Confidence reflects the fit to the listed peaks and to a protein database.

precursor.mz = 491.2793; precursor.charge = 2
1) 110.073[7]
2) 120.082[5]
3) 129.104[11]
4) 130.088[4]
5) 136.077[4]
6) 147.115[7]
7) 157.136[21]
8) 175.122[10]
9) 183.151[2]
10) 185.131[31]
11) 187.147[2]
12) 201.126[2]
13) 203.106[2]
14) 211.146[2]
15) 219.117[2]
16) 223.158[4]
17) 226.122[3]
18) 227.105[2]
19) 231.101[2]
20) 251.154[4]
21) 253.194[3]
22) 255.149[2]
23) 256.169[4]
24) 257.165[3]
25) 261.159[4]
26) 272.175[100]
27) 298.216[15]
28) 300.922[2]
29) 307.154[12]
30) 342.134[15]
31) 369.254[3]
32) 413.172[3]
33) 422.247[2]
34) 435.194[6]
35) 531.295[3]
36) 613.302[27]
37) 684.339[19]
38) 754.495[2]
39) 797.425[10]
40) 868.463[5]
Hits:
1. LAIAPEDPR (99%)
Modified residues: none
Chemical formula: C43H72N12O14
Backbone bonds with an ion: 6 of 8
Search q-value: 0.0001
Source protein: Insulinase family protein (KII88_03205, A0AB35FYN2)
Residues: 263-271
Order not shown by the fragments: P5-D7
Ions assigned: {"a2+": 157.136, "y1+": 175.122, "b2+": 185.131, "PE internal": 227.105, "y2-NH3+": 255.149, "AIA internal": 256.169, "y2+": 272.175, "b3+": 298.216, "y5++": 307.154, "PED internal": 342.134, "b4+": 369.254, "APED internal": 413.172, "y5+": 613.302, "y6+": 684.339, "y7+": 797.425, "y8+": 868.463}

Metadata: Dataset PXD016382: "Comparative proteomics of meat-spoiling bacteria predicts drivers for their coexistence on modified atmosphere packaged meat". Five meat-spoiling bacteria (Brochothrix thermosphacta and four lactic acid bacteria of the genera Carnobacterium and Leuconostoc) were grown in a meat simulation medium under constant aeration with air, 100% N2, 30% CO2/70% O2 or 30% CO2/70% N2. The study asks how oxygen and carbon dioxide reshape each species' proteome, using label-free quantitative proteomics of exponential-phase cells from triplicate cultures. Recorded for this sample: material: bacterial cells; medium: meat simulation medium; time: exponential growth phase. Digestion of the proteins employed trypsin. Acquired on Q Exactive HF-X with HCD.